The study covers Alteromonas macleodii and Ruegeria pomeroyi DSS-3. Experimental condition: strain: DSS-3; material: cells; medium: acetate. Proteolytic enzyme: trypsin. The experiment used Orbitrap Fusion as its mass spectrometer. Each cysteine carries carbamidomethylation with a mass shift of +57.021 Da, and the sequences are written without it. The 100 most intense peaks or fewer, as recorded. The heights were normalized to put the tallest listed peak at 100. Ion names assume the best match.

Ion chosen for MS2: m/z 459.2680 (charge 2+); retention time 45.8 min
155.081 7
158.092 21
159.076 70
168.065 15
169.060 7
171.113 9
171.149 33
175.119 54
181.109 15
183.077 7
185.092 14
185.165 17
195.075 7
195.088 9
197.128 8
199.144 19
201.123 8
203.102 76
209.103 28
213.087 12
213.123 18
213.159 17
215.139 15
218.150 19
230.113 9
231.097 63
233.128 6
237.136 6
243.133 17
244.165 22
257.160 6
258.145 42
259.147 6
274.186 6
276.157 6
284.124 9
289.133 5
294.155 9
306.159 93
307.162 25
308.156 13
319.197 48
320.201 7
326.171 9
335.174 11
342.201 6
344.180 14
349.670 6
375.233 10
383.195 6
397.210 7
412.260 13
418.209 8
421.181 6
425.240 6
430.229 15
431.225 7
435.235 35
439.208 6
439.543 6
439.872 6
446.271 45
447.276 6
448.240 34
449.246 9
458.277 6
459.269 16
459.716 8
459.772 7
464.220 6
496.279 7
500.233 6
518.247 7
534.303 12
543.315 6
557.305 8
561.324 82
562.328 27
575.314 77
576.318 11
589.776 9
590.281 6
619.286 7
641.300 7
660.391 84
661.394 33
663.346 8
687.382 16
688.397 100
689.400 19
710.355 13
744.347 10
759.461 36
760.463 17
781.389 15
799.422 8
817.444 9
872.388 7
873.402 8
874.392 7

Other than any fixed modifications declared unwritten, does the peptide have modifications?
No, there is none to report.

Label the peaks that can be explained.
y2 +AK	218.150
y3 +T	319.197
y4 +E	448.240
y5 +I	561.324
y6 +V	660.391
y7 +V	759.461
b2 +SA	159.076
b3 +V	258.145
y2-NH3	201.123
y4-H2O	430.229
y5-H2O	543.315
p^2	459.269
internal-VIE	342.201
b3 13C	259.147
y3 13C	320.201
y4 13C	449.246
p^2 13C	459.772
y5 13C	562.328
y6 13C	661.394
y7 13C	760.463

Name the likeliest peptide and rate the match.
SAVVIETAK
Chance of being right: 99%
Likely also present: TEIEATVR (2+, m/z 459.75): y1 175.119, b2 231.097, y2 274.186, b3 344.180, y3 375.233, y4 446.271, y5 575.314, y6 688.397, y7 817.444